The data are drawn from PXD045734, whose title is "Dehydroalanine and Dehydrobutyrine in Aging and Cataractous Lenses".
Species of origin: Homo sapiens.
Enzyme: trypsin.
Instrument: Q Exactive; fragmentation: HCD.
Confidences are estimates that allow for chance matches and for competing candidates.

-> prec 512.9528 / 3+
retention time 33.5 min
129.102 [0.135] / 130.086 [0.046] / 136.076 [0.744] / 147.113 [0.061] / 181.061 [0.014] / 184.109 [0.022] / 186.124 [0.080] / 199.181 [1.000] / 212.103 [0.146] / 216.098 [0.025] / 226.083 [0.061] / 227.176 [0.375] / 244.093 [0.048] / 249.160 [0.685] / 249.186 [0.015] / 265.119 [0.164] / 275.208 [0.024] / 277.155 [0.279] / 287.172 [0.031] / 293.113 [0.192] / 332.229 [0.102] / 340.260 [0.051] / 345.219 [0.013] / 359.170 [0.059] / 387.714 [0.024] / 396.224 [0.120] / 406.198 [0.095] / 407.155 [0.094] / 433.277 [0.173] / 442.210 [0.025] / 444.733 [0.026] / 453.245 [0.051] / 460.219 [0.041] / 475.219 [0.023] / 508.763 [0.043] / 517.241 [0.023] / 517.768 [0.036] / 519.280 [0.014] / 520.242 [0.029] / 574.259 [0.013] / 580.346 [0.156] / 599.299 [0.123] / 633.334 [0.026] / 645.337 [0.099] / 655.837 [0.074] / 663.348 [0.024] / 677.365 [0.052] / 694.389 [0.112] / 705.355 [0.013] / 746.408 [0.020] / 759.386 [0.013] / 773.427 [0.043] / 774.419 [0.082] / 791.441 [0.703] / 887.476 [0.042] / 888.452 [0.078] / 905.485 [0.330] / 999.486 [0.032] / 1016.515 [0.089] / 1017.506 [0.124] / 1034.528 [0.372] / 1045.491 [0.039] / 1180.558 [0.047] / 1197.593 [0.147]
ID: IILYENPNFTGKK
Reliability: very strong, 99%
PTMs: none
Calculated monoisotopic mass: 1535.8348 Da
Explained intensity: 97%
Organism: Homo sapiens
Precursor neutral mass: 1535.837 Da
Residues the ladder does not order: none
Assignments: 129.102 -> y1-H2O, 130.086 -> y1-NH3, 136.076 -> immonium Y, 147.113 -> y1, 184.109 -> internal NP-CO, 186.124 -> internal GK, 199.181 -> a2, 212.103 -> internal NP, 216.098 -> internal EN-CO, 226.083 -> internal EN-H2O, 227.176 -> b2, 244.093 -> internal EN, 249.160 -> internal LY-CO, 265.119 -> internal YE-CO, 275.208 -> y2, 277.155 -> internal LY, 287.172 -> internal TGK, 293.113 -> internal YE, 332.229 -> y3, 340.260 -> b3, 359.170 -> internal PNF, 387.714 -> y7-NH3(2+), 396.224 -> y7(2+), 406.198 -> internal LYE, 407.155 -> internal YEN, 433.277 -> y4, 444.733 -> y8-NH3(2+), 453.245 -> y8(2+), 460.219 -> internal PNFT, 508.763 -> y9-H2O(2+), 517.241 -> internal PNFTG, 517.768 -> y9(2+), 519.280 -> internal ILYE, 520.242 -> internal LYEN, 580.346 -> y5, 599.299 -> y10(2+), 645.337 -> internal PNFTGK, 655.837 -> y11(2+), 677.365 -> y6-NH3, 694.389 -> y6, 746.408 -> b6, 773.427 -> y7-H2O, 774.419 -> y7-NH3, 791.441 -> y7, 887.476 -> y8-H2O, 888.452 -> y8-NH3, 905.485 -> y8, 1016.515 -> y9-H2O, 1017.506 -> y9-NH3, 1034.528 -> y9, 1180.558 -> y10-NH3, 1197.593 -> y10